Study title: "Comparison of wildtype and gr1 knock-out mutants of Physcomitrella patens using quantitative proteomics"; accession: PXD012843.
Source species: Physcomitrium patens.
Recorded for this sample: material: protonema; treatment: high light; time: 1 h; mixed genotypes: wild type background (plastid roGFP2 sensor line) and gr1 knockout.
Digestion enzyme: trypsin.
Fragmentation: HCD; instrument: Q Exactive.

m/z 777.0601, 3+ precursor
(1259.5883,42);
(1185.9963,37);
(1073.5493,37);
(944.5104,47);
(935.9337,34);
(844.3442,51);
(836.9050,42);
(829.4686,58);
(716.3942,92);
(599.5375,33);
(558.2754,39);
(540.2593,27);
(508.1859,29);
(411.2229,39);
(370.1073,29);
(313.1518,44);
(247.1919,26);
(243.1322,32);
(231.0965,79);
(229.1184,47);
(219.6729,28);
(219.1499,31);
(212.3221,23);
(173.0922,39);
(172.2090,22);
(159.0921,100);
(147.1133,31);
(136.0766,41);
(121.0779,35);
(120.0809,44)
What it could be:
#1 ETVVEVPNTTWEDIGGLENVK (confidence 90%)
Chemical formula: C102H161N25O37 | Precursor error: +4.3 ppm | Precursor neutral mass: 2328.158 Da
Fragment annotation:
y1+: 147.1133
W immonium: 159.0921
internal-VE: 229.1184
b2+: 231.0965
internal-LE: 243.1322
internal-PNT: 313.1518
b4-H2O+: 411.2229
b5-H2O+: 540.2593
b5+: 558.2754
y7+: 716.3942
y8+: 829.4686
y15++: 836.9050
y9+: 944.5104
y10+: 1073.5493